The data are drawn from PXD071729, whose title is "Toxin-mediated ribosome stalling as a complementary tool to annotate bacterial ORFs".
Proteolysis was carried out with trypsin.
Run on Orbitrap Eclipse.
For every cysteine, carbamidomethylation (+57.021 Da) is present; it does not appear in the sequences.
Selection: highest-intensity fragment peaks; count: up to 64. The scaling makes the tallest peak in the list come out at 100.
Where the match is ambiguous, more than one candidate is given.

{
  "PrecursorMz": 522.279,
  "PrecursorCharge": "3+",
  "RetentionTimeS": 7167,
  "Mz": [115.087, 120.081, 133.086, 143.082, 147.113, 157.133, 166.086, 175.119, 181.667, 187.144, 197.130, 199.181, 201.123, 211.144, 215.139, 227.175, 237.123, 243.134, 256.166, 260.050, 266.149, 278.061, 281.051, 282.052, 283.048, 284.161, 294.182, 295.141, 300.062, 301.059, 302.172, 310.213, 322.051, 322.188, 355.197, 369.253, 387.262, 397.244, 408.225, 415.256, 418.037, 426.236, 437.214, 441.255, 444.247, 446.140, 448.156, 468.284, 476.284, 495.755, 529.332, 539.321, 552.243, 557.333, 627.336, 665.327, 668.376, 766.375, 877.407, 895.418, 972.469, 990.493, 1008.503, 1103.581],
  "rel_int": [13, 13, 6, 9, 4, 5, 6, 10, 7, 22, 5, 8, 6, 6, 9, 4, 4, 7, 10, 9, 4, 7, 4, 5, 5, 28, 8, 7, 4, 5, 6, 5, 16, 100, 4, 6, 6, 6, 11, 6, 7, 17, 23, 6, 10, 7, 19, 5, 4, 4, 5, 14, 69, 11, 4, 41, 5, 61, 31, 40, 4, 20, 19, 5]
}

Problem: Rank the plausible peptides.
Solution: AAISTLLETLDDFR [0.99]

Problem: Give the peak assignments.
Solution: a2 (115.087); immonium F (120.081); b2 (143.082); y1 (175.119); int. TL-28 (187.144); int. TL-18 (197.130); int. LL-28 (199.181); int. IS (201.123); int. TL (215.139); int. LL (227.175); int. LE (243.134); b3 (256.166); int. IST-18 (284.161); int. IST (302.172); y2 (322.188); int. ISTL (415.256); b5-18 (426.236); y3 (437.214); b5 (444.247); y8-18^2 (495.755); a6 (529.332); b6-18 (539.321); y4 (552.243); b6 (557.333); y5 (665.327); y6 (766.375); y7-18 (877.407); y7 (895.418); y8-18 (990.493); y8 (1008.503); y9-18 (1103.581)

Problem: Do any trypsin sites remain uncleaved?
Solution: No site was missed.